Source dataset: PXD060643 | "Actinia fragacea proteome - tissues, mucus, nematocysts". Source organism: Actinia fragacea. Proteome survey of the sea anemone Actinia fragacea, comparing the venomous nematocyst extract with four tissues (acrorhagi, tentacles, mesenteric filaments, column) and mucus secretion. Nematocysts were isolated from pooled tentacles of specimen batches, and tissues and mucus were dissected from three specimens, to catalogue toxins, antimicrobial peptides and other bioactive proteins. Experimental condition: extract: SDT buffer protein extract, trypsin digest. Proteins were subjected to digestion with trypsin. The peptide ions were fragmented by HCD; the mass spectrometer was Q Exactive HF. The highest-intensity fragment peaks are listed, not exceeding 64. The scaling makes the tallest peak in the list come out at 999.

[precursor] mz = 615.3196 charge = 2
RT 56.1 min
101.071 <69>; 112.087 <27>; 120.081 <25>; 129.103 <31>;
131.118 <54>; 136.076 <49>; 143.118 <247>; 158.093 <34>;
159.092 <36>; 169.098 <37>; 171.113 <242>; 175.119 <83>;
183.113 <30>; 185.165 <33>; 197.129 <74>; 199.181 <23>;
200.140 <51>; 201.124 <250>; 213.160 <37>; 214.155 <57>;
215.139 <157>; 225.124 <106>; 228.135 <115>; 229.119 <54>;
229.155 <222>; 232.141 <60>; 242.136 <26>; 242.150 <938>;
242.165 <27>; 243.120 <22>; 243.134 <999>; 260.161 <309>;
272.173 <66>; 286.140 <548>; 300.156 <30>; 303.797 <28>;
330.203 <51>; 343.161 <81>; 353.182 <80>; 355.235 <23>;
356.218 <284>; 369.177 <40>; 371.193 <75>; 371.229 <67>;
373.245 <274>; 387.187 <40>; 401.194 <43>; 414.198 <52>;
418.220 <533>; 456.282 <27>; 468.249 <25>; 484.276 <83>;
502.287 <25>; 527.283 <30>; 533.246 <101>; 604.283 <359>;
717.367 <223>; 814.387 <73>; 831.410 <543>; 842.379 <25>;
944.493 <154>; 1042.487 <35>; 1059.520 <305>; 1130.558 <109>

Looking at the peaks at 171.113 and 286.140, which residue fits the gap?
The separation is 115.027, consistent with aspartate (D) at residue mass 115.027.

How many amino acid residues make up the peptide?
Number of residues: 11.

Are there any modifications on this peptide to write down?
The answer is no.

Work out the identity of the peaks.
175.119 (y1), 232.141 (y2), 418.220 (y3), 533.246 (y4), 604.283 (y5), 717.367 (y6), 831.410 (y7), 944.493 (y8), 1059.520 (y9), 1130.558 (y10), 171.113 (b2), 286.140 (b3), 158.093 (y1-NH3), 401.194 (y3-NH3), 814.387 (y7-NH3), 1042.487 (y9-NH3), 143.118 (a2), 200.140 (int. IN-CO), 201.124 (int. DI-CO), 228.135 (int. IN), 229.119 (int. DI), 300.156 (int. ADI), 343.161 (int. DIN), 414.198 (int. ADIN), 112.087 (Imm-R-NH3), 159.092 (Imm-W)

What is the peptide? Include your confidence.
{"VADINLADWGR": 0.99}

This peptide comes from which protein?
Adenosylhomocysteinase (LOC116299112, A0A6P8I4X0, Actinia tenebrosa), residues 11 to 21.

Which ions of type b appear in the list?
b2 and b3.

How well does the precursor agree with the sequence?
Taking 615.3173 as the calculated m/z, the error equals +3.7 ppm.